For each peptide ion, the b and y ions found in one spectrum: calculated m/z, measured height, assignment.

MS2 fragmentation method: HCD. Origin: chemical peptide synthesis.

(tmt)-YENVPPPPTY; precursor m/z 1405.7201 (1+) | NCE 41
182.0812 4 [y1]
283.1288 16 [y2]
380.1816 34 [y3]
393.2336 34 [b1]
477.2344 87 [y4]
522.2761 89 [b2]
574.2871 18 [y5]
636.3190 100 [b3]
671.3399 2 [y6]
735.3875 9 [b4]
832.4402 3 [b5]

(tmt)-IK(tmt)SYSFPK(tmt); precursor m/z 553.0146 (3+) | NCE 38
237.1679 10 [y2 2+]
343.2543 15 [b1]
350.7597 12 [b2 2+]
376.2757 20 [y1]
394.2757 17 [b3 2+]
473.3285 100 [y2]
475.8074 28 [b4 2+]
519.3234 49 [b5 2+]
592.8576 27 [b6 2+]
620.3969 12 [y3]
641.3840 3 [b7 2+]
657.8947 24 [y7 2+]
700.5121 3 [b2]
707.4290 19 [y4]
787.5442 2 [b3]
870.4922 4 [y5]
950.6075 4 [b4]
957.5243 8 [y6]
1037.6395 6 [b5]
1184.7080 6 [b6]

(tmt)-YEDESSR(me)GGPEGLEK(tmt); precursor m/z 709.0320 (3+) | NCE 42
376.2757 78 [y1]
393.2336 36 [b1]
451.2632 12 [y6 2+]
505.3183 63 [y2]
522.2761 32 [b2]
555.7669 6 [b7 2+]
618.4024 19 [y3]
637.3031 100 [b3]
675.4238 65 [y4]
680.3751 19 [y11 2+]
725.8360 20 [b11 2+]
744.8964 29 [y12 2+]
766.3456 26 [b4]
802.4099 17 [y13 2+]
804.4664 19 [y5]
853.3777 21 [b5]
866.9312 14 [y14 2+]
875.4101 9 [b14 2+]
901.5192 22 [y6]
940.4097 19 [b6]
958.5406 15 [y7]
1015.5621 27 [y8]

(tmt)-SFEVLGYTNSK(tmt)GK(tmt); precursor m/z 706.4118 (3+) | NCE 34
317.2022 32 [b1]
376.2757 21 [y1]
433.2972 38 [y2]
439.2972 10 [y4 2+]
464.2707 21 [b2]
496.3187 5 [y5 2+]
546.8425 12 [y6 2+]
593.3132 100 [b3]
628.3741 8 [y7 2+]
656.8849 25 [y8 2+]
692.3817 66 [b4]
713.4269 21 [y9 2+]
762.9611 16 [y10 2+]
790.5551 8 [y3]
805.4657 32 [b5]
827.4824 4 [y11 2+]
842.9692 4 [b11 2+]
862.4872 34 [b6]
877.5871 11 [y4]
901.0167 13 [y12 2+]
991.6301 9 [y5]
1025.5505 14 [b7]
1092.6777 12 [y6]
1126.5981 6 [b8]
1240.6411 5 [b9]
1255.7411 7 [y7]
1312.7626 26 [y8]
1425.8466 10 [y9]

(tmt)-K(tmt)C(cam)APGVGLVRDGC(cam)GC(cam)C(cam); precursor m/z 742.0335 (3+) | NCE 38
179.0485 74 [y1]
294.2177 30 [b1 2+]
339.0791 20 [y2]
374.2330 89 [b2 2+]
396.1006 11 [y3]
409.7516 100 [b3 2+]
458.2780 10 [b4 2+]
486.7887 88 [b5 2+]
536.3229 64 [b6 2+]
564.8336 78 [b7 2+]
587.4281 19 [b1]
621.3757 60 [b8 2+]
670.9099 30 [b9 2+]
747.4587 13 [b2]
806.4739 6 [b11 2+]
818.4958 22 [b3]
834.9846 5 [b12 2+]
884.2808 8 [y7]
943.5107 9 [b14 2+]
972.5701 9 [b5]
983.3492 14 [y8]
1071.6385 7 [b6]
1096.4332 7 [y9]
1153.4547 45 [y10]
1252.5231 9 [y11]
1309.5446 17 [y12]
1406.5974 41 [y13]
1477.6345 6 [y14]

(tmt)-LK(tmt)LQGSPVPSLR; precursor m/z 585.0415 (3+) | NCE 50
175.1190 100 [y1]
236.6475 1 [y4 2+]
288.2030 10 [y2]
343.2543 38 [b1]
350.7597 34 [b2 2+]
375.2350 5 [y3]
407.3018 24 [b3 2+]
471.3311 40 [b4 2+]
472.2878 38 [y4]
499.8418 36 [b5 2+]
543.3578 38 [b6 2+]
571.3562 4 [y5]
591.8842 2 [b7 2+]
641.4184 2 [b8 2+]
668.4090 17 [y6]
700.5121 8 [b2]
755.4410 5 [y7]
812.4625 11 [y8]
813.5963 3 [b3]
940.5211 6 [y9]
941.6548 2 [b4]
998.6763 3 [b5]
1053.6051 5 [y10]
1085.7083 2 [b6]

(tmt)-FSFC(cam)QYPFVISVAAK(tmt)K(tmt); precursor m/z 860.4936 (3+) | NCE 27
367.2704 3 [y2 2+]
376.2757 39 [y1]
377.2386 16 [b1]
402.7890 8 [y3 2+]
438.3076 13 [y4 2+]
464.2707 14 [b2]
487.8418 14 [y5 2+]
531.3578 28 [y6 2+]
587.8998 18 [y7 2+]
611.3391 17 [b3]
637.4340 9 [y8 2+]
710.9683 2 [y9 2+]
733.5336 17 [y2]
759.4946 57 [y10 2+]
771.3697 18 [b4]
875.6078 57 [y4]
899.4283 63 [b5]
905.0555 3 [y12 2+]
974.6763 17 [y5]
985.0709 8 [y13 2+]
1058.6051 6 [y14 2+]
1061.7083 57 [y6]
1062.4916 100 [b6]
1102.1211 12 [y15 2+]
1102.6025 28 [b15 2+]
1174.7924 31 [y7]
1273.8608 9 [y8]
1306.6128 18 [b8]
1405.6812 18 [b9]
1420.9292 6 [y9]
1517.9819 22 [y10]
1681.0453 2 [y11]
1775.9028 2 [b13]

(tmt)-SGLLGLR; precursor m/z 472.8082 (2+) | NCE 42
175.1190 100 [y1]
288.2030 5 [y2]
317.2022 12 [b1]
345.2245 9 [y3]
374.2237 44 [b2]
458.3085 11 [y4]
487.3078 89 [b3]
571.3926 2 [y5]
600.3918 28 [b4]
628.4141 8 [y6]
657.4133 40 [b5]

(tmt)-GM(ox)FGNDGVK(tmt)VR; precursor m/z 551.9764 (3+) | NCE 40
175.1190 30 [y1]
274.1874 4 [y2]
287.1917 10 [b1]
316.2263 3 [y3 2+]
365.7605 1 [y4 2+]
394.2712 100 [y5 2+]
434.2271 5 [b2]
451.7847 3 [y6 2+]
508.8062 2 [y7 2+]
537.3169 6 [y8 2+]
581.2955 2 [b3]
610.8511 13 [y9 2+]
690.8709 1 [b9 2+]
787.5352 7 [y5]
867.3868 2 [b6]
902.5621 2 [y6]
924.4083 1 [b7]
1016.6050 2 [y7]
1073.6265 5 [y8]
1220.6949 2 [y9]

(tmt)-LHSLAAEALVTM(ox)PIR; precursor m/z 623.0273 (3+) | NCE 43
175.1190 27 [y1]
240.6602 51 [b2 2+]
284.1762 91 [b3 2+]
288.2030 2 [y2]
340.7183 55 [b4 2+]
343.2543 39 [b1]
376.2368 100 [b5 2+]
385.2558 31 [y3]
411.7554 33 [b6 2+]
476.2767 25 [b7 2+]
480.3132 46 [b2]
511.7953 9 [b8 2+]
532.2912 5 [y4]
567.3452 68 [b3]
568.3373 28 [b9 2+]
633.3389 16 [y5]
680.4293 23 [b4]
732.4073 9 [y6]
751.4664 23 [b5]
822.5035 10 [b6]
845.4913 3 [y7]
916.5284 2 [y8]
951.5461 8 [b7]
1022.5832 4 [b8]

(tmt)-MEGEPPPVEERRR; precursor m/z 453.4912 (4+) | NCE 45
175.1190 93 [y1]
244.1642 5 [y3 2+]
308.6855 4 [y4 2+]
314.5140 2 [y7 3+]
331.2201 5 [y2]
346.8650 2 [y8 3+]
361.2107 62 [b1]
422.7410 4 [y6 2+]
471.2674 27 [y7 2+]
487.3212 3 [y3]
490.2533 100 [b2]
519.7938 14 [y8 2+]
546.2820 6 [b12 3+]
547.2748 95 [b3]
568.3202 4 [y9 2+]
676.3173 48 [b4]

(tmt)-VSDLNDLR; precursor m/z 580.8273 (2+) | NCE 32
175.1190 20 [y1]
288.2030 90 [y2]
329.2386 8 [b1]
416.2707 3 [b2]
531.2976 24 [b3]
630.3569 16 [y5]
644.3817 7 [b4]
758.4246 7 [b5]
832.4159 10 [y7]
873.4515 100 [b6]
986.5356 9 [b7]

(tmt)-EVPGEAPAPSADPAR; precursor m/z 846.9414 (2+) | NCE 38
175.1190 16 [y1]
343.2088 100 [y3]
359.2128 56 [b1]
458.2812 30 [b2]
555.3340 1 [b3]
612.3555 2 [b4]
741.3980 8 [b5]
812.4351 7 [b6]
881.4476 5 [y9]
952.4847 5 [y10]
980.5250 3 [b8]
1138.5487 1 [y12]
1235.6014 11 [y13]
1334.6699 2 [y14]
1350.6738 2 [b12]